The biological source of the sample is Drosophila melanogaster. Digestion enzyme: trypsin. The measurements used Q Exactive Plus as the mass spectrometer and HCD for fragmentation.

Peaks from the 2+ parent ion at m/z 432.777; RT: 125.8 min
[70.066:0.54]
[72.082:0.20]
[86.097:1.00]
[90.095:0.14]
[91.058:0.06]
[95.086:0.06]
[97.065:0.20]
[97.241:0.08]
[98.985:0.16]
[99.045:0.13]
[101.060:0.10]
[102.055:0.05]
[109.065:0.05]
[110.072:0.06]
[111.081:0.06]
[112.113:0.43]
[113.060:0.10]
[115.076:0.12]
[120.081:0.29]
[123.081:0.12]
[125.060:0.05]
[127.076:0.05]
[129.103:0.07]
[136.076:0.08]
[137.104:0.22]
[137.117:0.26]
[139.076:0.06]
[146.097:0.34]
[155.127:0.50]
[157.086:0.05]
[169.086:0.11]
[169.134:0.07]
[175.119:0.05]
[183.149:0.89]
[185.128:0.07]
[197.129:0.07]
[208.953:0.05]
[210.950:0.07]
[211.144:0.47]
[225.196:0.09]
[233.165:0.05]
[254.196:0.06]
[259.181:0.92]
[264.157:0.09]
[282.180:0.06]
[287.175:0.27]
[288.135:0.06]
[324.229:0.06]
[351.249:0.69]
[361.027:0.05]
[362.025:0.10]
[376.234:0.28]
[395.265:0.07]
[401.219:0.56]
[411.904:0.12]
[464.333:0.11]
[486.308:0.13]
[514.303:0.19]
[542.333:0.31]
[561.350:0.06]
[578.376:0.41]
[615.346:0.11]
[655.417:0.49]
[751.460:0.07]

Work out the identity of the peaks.
y1 (155.127) | y2 (254.196) | y3 (351.249) | y4 (464.333) | b3 (401.219) | b4 (514.303) | y1-H2O (137.117) | a4 (486.308) | imm(P) (70.066) | imm(V) (72.082) | imm(L/I) (86.097) | imm(F) (120.081)

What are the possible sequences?
SR[+10.0083]FLPVK[+8.0142]
Est. probability: 95%
Alternative assignments: none found

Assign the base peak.
The signal at m/z 86.097 is annotated imm(L/I): the immonium ion of leucine or isoleucine.

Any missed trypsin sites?
It has none.